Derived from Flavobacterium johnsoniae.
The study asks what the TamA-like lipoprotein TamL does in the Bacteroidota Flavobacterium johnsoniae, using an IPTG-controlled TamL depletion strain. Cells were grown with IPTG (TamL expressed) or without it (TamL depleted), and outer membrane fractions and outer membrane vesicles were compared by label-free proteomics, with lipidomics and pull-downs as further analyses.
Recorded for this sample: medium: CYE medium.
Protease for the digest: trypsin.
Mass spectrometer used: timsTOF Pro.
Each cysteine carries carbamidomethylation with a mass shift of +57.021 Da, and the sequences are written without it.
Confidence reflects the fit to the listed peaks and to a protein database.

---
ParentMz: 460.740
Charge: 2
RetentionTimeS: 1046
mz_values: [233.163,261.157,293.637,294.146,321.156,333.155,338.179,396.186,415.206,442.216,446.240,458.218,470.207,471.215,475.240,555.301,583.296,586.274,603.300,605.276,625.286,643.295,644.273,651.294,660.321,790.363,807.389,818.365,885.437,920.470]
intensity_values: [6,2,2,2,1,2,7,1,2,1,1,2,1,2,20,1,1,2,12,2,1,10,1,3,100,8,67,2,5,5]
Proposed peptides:
1) LFGQHYR (confident)
Cleavages seen: 5 of 6
Cleavage: one end was not made by the enzyme
Residues the ladder does not order: Y6-R7
Peak annotations: 338.179 (y2) | 475.240 (y3) | 603.300 (y4) | 660.321 (y5) | 807.389 (y6) | 261.157 (b2) | 446.240 (b4) | 583.296 (b5) | 321.156 (y2-NH3) | 458.218 (y3-NH3) | 586.274 (y4-NH3) | 293.637 (y4-NH3²⁺) | 643.295 (y5-NH3) | 790.363 (y6-NH3) | 233.163 (a2) | 555.301 (a5) | 920.470 (precursor) | 333.155 (internal-FGQ)